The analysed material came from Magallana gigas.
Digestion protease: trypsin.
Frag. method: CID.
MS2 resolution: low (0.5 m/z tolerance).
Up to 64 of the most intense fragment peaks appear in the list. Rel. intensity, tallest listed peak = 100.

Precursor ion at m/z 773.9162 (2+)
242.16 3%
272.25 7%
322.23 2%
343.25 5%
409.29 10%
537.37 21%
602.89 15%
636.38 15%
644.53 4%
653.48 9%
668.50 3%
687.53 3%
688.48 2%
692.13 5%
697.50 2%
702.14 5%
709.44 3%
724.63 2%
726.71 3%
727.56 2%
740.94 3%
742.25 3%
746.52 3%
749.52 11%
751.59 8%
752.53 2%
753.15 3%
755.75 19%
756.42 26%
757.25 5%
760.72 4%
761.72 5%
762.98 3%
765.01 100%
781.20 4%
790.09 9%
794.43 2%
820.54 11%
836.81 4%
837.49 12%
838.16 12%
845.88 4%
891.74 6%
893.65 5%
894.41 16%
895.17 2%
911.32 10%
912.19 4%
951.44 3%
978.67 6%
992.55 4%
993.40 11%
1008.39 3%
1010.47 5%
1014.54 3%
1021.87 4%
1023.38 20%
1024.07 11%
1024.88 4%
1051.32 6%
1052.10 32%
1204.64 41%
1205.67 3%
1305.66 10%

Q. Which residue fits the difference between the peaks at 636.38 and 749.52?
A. The distance between the peaks is 113.14, which fits the residue mass of leucine or isoleucine (L/I), 113.08.

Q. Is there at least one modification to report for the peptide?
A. None to report.

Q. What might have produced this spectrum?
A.
- QLTPESAALVQSFR (99%)

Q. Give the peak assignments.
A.
mz,ion
242.16,b2
322.23,y2
343.25,b3
409.29,y3
537.37,y4
602.89,y11^2
636.38,y5
653.48,y12^2
709.44,b7-18
749.52,y6
765.01,parent-18^2
820.54,y7
893.65,b9-18
978.67,y9
992.55,b10-18
1010.47,b10
1204.64,y11
1205.67,y11 13C
1305.66,y12

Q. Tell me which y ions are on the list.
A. y2, y3, y4, y5, y6, y7, y9, y11 and y12.

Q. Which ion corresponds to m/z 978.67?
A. For m/z 978.67, the assignment is y9: the last 9 residues (SAALVQSFR), charge 1+.

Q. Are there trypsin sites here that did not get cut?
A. Zero missed sites.